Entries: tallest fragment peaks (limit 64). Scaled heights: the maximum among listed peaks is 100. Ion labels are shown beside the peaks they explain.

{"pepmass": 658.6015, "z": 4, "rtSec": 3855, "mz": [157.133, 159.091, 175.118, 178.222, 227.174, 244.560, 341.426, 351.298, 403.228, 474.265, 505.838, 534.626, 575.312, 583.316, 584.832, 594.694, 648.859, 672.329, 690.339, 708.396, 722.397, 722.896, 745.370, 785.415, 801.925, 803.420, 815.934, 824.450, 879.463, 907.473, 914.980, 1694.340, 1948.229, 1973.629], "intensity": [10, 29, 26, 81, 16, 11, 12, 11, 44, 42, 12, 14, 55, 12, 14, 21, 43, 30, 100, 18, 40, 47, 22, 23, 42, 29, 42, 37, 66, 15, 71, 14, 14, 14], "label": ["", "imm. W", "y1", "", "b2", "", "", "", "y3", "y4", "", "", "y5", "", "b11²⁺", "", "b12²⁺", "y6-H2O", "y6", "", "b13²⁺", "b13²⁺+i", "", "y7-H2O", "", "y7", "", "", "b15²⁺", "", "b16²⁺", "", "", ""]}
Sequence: LLVFHGGPPHLQFWQALDTALDR
Confidence in the match: 0.99
Modifications: none | Theoretical neutral mass: 2630.3758 Da | Precursor error: +0.4 ppm | Explained intensity: 63% | Neutral mass: 2630.377 Da | Residues whose order the peaks leave open: V3-L11, W14-Q15, L21-D22

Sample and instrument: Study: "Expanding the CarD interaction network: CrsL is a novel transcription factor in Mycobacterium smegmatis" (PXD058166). Taxon: Mycolicibacterium smegmatis. Recorded for this sample: material: cells; genotype: ApeB-FLAG; treatment: anhydrotetracycline induction; dose: 10 ng/mL anhydrotetracycline; time: stationary phase (24 h); medium: Middlebrook 7H9 with 0.2% glycerol and 0.05% Tween 80; extract: anti-FLAG immunoprecipitation eluate. Proteins were digested with trypsin. Acquired on Orbitrap Fusion Lumos with HCD.